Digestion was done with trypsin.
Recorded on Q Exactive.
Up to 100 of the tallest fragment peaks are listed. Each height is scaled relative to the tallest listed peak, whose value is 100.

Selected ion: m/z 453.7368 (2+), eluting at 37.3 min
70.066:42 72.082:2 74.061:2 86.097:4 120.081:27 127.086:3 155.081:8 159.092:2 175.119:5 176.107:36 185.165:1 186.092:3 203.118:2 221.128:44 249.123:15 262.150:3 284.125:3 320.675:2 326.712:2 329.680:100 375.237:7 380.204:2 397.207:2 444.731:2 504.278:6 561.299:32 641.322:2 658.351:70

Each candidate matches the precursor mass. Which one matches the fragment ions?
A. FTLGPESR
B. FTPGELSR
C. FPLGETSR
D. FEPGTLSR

It is B, FTPGELSR. The number of matched b and y ions is 6 for A, 9 for B, 3 for C and 4 for D.

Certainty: confident
Peak assignments:
70.066  imm. P
74.061  imm. T
86.097  imm. L/I
120.081  imm. F
127.086  internal PG-CO
155.081  internal PG
175.119  y1
221.128  a2
249.123  b2
262.150  y2
284.125  internal PGE
320.675  y6-H2O²⁺
329.680  y6²⁺
375.237  y3
380.204  y7²⁺
397.207  internal PGEL
444.731  precursor-H2O²⁺
504.278  y4
561.299  y5
641.322  y6-NH3
658.351  y6